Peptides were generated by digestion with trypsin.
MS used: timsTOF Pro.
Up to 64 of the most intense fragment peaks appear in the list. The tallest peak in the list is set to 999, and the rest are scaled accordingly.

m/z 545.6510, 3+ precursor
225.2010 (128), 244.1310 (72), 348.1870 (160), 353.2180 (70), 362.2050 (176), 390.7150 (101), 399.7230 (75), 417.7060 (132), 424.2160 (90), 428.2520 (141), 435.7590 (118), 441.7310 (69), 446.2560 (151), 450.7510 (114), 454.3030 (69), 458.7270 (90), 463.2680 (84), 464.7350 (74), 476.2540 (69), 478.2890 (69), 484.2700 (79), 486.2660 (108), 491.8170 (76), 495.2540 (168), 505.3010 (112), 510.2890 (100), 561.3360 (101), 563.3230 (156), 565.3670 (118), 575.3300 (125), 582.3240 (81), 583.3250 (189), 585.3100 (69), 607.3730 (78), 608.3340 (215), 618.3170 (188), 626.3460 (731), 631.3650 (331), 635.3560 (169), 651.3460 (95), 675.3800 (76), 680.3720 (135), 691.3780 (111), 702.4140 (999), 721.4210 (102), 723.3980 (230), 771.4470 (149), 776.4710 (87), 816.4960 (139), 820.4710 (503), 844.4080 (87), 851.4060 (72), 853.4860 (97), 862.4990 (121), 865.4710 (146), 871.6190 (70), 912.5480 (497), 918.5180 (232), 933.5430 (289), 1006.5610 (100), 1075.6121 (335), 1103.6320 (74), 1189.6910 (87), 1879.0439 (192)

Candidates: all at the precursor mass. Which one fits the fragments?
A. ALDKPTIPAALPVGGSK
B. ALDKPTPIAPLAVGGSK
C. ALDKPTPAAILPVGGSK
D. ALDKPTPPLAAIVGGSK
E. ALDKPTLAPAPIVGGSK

ALDKPTPPLAAIVGGSK, choice D.

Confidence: 99%
Peak assignments: 348.1870 [y4], 631.3650 [y7], 702.4140 [y8], 912.5480 [y10], 505.3010 [y11²⁺], 428.2520 [b4], 626.3460 [b6], 723.3980 [b7], 362.2050 [b7²⁺], 820.4710 [b8], 933.5430 [b9], 1075.6121 [b11], 1189.6910 [y13-H2O], 608.3340 [b6-H2O], 244.1310 [internal-DK], 353.2180 [internal-PLAA], 565.3670 [internal-PLAAIV]